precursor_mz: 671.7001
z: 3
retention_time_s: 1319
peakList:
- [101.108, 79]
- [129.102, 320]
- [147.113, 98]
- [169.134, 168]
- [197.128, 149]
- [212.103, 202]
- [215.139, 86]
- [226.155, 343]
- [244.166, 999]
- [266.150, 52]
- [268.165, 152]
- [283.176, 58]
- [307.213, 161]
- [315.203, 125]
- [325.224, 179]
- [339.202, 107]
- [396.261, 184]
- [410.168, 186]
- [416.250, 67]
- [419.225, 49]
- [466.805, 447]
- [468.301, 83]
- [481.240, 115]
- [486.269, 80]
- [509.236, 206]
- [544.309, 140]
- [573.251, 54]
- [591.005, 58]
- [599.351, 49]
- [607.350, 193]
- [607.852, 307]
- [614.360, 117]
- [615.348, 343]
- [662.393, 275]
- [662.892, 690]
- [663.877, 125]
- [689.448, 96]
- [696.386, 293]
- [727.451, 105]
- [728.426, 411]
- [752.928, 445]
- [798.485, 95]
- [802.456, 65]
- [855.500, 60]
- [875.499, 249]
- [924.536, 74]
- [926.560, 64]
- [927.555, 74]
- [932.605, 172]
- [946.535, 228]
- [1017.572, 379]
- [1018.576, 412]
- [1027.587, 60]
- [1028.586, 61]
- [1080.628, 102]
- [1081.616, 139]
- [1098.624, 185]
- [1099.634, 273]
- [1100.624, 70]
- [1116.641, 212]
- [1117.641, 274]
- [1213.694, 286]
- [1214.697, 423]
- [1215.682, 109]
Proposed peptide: (pyro)-QSPNVLTQDDPRPLPKPK (confidence 0.90)
Modifications: cyclisation to pyroglutamate on the N-terminus | Formula: C89H145N25O28 | Explained intensity: 28% | Backbone bonds with an ion: 6 of 17 | Protein match: Uncharacterized protein (Amuc_1102, B2UR43) | Protein's organism: Akkermansia muciniphila | Precursor neutral mass: 2012.078 Da | Residues whose order the peaks leave open: Q1-N4, T7-D10, P11-K16
Peak assignments: 147.113 y1, 244.166 y2, 932.605 y8, 466.805 y8++, 696.386 y12++, 752.928 y13++, 802.456 y14++, 410.168 b4, 509.236 b5, 129.102 y1-H2O, 481.240 a5, 689.448 internal PRPLPK, 101.108 imm. K
Apparently also in the isolation window: KPVAAFIAGATAPK, 2+, precursor 671.40. Ions: 226.155 b2, 315.203 y3, 325.224 b3, 396.261 b4, 416.250 y4, 544.309 y6, 615.348 y7, 727.451 b7, 728.426 y8, 798.485 b8, 875.499 y9, 946.535 y10, 1017.572 y11, 1027.587 b11, 1098.624 b12, 1116.641 y12, 1213.694 y13

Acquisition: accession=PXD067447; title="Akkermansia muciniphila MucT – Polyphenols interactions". In terms of species, the sample is from Akkermansia muciniphila ATCC BAA-835. Conditions of this sample: strain: MucT (ATCC BAA-835); material: cells; medium: basal medium; treatment: vehicle control; time: 21 h. Cleaved with trypsin. Instrument: Orbitrap Exploris 480, HCD.